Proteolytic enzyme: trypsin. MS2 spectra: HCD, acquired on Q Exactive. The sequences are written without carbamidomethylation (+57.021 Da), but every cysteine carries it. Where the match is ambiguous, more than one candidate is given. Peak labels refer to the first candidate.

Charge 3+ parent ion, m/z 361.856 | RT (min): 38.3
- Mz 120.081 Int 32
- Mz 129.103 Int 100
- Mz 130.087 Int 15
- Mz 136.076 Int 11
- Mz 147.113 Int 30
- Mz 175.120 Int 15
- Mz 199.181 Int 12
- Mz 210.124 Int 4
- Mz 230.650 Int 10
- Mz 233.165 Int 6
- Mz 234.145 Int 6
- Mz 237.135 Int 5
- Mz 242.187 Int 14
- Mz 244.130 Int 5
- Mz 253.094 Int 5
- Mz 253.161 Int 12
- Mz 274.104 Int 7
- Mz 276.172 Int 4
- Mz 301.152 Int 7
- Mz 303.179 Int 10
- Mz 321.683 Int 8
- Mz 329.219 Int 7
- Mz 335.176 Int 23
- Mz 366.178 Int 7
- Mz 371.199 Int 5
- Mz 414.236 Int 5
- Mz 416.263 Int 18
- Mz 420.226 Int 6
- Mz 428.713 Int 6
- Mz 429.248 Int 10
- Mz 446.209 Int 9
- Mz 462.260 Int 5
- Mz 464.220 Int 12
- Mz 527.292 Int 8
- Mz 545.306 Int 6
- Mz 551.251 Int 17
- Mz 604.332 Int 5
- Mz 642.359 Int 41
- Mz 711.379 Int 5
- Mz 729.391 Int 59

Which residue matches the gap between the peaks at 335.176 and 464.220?
The peaks are 129.044 apart, matching glutamate (E) with residue mass 129.043.

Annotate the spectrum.
147.113 y1 +K | 335.176 y3 +GM | 464.220 y4 +E | 551.251 y5 +S | 276.172 b2 +FK | 420.226 b4 +GS | 129.103 y1-H2O | 130.087 y1-NH3 | 446.209 y4-H2O | 274.104 internal SEG | 120.081 F immonium

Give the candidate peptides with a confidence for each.
FKGSLSEGMK, high, 99%

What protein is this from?
Serine/threonine-protein kinase PRP4 homolog (PRP4K, Q13523), residues 504 to 513.

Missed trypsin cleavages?
1 left uncut: after K2.

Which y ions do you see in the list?
y1, y3, y4 and y5.

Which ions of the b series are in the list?
b2 and b4.